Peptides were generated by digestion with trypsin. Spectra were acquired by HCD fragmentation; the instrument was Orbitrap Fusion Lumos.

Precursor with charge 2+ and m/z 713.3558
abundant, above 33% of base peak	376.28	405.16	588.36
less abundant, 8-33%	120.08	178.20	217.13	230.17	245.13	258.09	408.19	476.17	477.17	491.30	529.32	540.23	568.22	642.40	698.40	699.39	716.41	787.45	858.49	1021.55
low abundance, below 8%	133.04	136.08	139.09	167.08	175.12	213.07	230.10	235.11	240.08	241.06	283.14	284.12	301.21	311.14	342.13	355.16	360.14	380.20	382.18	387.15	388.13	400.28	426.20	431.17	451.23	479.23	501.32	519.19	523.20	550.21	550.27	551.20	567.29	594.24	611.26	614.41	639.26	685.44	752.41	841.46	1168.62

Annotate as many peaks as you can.
  120.08 F immonium
  133.04 a(1)
  136.08 Y immonium
  217.13 int(PF-CO)
  230.10 a(2)
  230.17 cleaved tag
  235.11 int(YA)
  240.08 b(2)-H2O
  245.13 int(PF)
  258.09 b(2)
  283.14 int(FY-CO)
  311.14 int(FY)
  376.28 y(1)
  382.18 int(FYA)
  387.15 b(3)-H2O
  405.16 b(3)
  408.19 int(PFY)
  479.23 int(PFYA)
  491.30 y(2)
  540.23 a(4)
  550.21 b(4)-H2O
  550.27 int(PFYAA)
  568.22 b(4)
  588.36 y(3)
  611.26 a(5)
  639.26 b(5)
  698.40 y(4)-H2O
  699.39 y(4)-NH3
  716.41 y(4)
  787.45 y(5)
  841.46 y(6)-NH3
  858.49 y(6)
  1021.55 y(7)
  1168.62 y(8)

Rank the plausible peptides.
C(cam)PFYAAQPDK(tmt)
Reliability: 99%